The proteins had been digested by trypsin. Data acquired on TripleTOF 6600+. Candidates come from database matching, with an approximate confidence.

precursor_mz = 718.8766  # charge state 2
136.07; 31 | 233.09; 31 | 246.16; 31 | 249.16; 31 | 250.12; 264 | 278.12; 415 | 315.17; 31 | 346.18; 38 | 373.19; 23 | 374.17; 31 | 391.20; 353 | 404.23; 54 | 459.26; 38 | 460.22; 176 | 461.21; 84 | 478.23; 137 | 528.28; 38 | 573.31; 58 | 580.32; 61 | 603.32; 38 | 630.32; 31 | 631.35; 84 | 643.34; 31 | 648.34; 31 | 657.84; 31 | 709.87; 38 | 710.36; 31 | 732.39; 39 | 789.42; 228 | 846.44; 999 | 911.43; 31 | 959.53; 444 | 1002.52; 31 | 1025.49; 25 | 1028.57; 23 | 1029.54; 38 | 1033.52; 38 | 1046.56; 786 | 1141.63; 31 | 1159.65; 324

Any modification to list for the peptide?
None to report.

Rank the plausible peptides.
NYLSLGGTNIGTAR - firm

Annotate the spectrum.
* 246.16 = y(2)
* 404.23 = y(4)
* 631.35 = y(6)
* 789.42 = y(8)
* 846.44 = y(9)
* 959.53 = y(10)
* 1046.56 = y(11)
* 1159.65 = y(12)
* 580.32 = y(12)++
* 278.12 = b(2)
* 391.20 = b(3)
* 478.23 = b(4)
* 648.34 = b(6)
* 1029.54 = y(11)-NH3
* 1141.63 = y(12)-H2O
* 374.17 = b(3)-NH3
* 460.22 = b(4)-H2O
* 461.21 = b(4)-NH3
* 573.31 = b(5)-H2O
* 630.32 = b(6)-H2O
* 250.12 = a(2)
* 709.87 = p-H2O++
* 710.36 = p-NH3++
* 136.07 = immonium Y

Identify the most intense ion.
The identity of the m/z 846.44 peak is y(9): the last 9 residues (GGTNIGTAR), charge 1+.